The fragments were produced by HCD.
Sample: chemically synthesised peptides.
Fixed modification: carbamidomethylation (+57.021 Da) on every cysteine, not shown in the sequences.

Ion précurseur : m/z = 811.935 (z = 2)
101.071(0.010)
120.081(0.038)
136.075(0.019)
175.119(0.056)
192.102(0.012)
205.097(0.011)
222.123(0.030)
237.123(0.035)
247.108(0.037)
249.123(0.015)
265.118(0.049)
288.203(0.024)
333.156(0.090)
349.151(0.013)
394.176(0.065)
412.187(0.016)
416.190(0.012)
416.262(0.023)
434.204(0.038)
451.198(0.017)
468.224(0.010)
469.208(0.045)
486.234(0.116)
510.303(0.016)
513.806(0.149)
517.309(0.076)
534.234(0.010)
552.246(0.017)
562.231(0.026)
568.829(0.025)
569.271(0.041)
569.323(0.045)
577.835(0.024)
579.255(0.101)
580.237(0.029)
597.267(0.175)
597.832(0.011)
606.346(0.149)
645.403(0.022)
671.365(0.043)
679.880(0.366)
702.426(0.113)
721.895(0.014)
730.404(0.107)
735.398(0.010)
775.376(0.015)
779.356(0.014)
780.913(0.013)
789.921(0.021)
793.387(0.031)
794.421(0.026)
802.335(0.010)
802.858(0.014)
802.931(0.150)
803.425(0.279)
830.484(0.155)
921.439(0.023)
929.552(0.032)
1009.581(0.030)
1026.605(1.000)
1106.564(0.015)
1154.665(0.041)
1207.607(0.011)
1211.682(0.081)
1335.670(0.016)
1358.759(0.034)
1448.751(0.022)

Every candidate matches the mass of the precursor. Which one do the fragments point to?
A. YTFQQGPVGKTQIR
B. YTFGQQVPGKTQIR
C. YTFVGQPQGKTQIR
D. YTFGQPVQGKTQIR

Final answer: D, YTFGQPVQGKTQIR. Ion types: b and y; matched: 18 for A, 24 for B, 20 for C and 27 for D.

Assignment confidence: 0.99
Explained peaks:
ion	m/z
y9	1026.605
y12^2	679.880
prec-17^2	803.425
b5	597.267
y7	830.484
prec-18^2	802.931
y9^2	513.806
y11^2	606.346
y6	702.426
y13^2	730.404
b5-18	579.255
int. FGQ	333.156
y11	1211.682
y4	517.309
b3-18	394.176
y1	175.119
b2	265.118
y10-17^2	569.323
b4	469.208
y12-17^2	671.365
a5	569.271
y10	1154.665
int. TFGQ	434.204
Imm-F	120.081
b2-18	247.108
a2	237.123
y12	1358.759
y8	929.552
b7	793.387
y9-17	1009.581
b5-17	580.237
y10-18^2	568.829
y2	288.203
y10^2	577.835
y3	416.262
b8	921.439
b13	1448.751
y5	645.403
Imm-Y	136.075
b4-18	451.198
b3	412.187
b12	1335.670
int. PVQGK	510.303
int. TF	249.123
b7-18	775.376
b10	1106.564
y13-17^2	721.895
int. FG	205.097
b11	1207.607
y11-17^2	597.832
Imm-Q	101.071